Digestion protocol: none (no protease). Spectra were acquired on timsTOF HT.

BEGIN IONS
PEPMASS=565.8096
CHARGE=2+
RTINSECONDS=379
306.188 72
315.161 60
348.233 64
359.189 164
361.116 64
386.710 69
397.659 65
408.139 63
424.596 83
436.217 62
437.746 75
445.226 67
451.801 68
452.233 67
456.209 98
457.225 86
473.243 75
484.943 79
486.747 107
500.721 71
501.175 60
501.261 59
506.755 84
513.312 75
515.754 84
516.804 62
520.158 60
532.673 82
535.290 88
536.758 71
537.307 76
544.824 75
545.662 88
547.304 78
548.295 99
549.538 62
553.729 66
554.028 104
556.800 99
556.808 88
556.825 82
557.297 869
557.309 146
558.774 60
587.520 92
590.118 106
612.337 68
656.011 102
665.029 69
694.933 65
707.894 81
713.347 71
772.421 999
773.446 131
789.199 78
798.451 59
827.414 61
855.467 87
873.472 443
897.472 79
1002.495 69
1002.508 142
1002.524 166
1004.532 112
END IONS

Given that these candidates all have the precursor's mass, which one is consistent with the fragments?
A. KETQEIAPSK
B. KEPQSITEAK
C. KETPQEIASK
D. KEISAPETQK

C
Per candidate, the matched b and y ions number 6 for A, 2 for B, 8 for C and 2 for D.

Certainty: high
Assignments:
359.189: b3
386.710: y7(2+)
456.209: int ETPQ
547.304: y5
556.800: prec-18(2+)
557.297: prec-17(2+)
713.347: b6
772.421: y7
855.467: y8-18
873.472: y8
897.472: b8
1002.508: y9